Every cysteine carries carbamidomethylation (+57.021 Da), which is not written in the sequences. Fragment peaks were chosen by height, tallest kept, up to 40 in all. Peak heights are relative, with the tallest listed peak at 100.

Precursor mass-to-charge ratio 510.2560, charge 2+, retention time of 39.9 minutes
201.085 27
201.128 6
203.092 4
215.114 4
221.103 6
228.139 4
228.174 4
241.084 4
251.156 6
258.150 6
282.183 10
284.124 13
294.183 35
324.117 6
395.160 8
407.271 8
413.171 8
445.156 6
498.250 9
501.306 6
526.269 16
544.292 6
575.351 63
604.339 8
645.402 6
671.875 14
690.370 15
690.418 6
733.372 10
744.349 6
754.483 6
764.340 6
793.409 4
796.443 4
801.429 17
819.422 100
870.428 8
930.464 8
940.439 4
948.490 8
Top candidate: AEEDPALFK [confident]
Elemental formula: C46H70N10O16
Monoisotopic mass: 1018.4971 Da
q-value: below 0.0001
Measured neutral mass: 1018.497 Da
Residues the ladder does not order: A1-E2, P5-A6, F8-K9
Labelled peaks:
201.085 27 b2
201.128 6 ?
203.092 4 ?
215.114 4 ?
221.103 6 ?
228.139 4 ?
228.174 4 ?
241.084 4 ?
251.156 6 ?
258.150 6 ?
282.183 10 ?
284.124 13 DPA internal
294.183 35 y2
324.117 6 ?
395.160 8 ?
407.271 8 y3
413.171 8 ?
445.156 6 b4
498.250 9 ?
501.306 6 ?
526.269 16 ?
544.292 6 ?
575.351 63 y5
604.339 8 ?
645.402 6 ?
671.875 14 ?
690.370 15 y6
690.418 6 ?
733.372 10 ?
744.349 6 ?
754.483 6 ?
764.340 6 ?
793.409 4 ?
796.443 4 ?
801.429 17 y7-H2O
819.422 100 y7
870.428 8 ?
930.464 8 y8-H2O
940.439 4 ?
948.490 8 ?

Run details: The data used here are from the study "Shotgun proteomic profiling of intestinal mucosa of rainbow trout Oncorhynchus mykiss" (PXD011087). The material is from Oncorhynchus mykiss. Sample details: material: posterior intestinal mucosa; treatment: Yersinia ruckeri biotype 2 (A7959-11) bath exposure; time: 3 days post exposure; extract: FASP tryptic digest. Peptides were generated by digestion with trypsin. Instrument = TripleTOF 5600.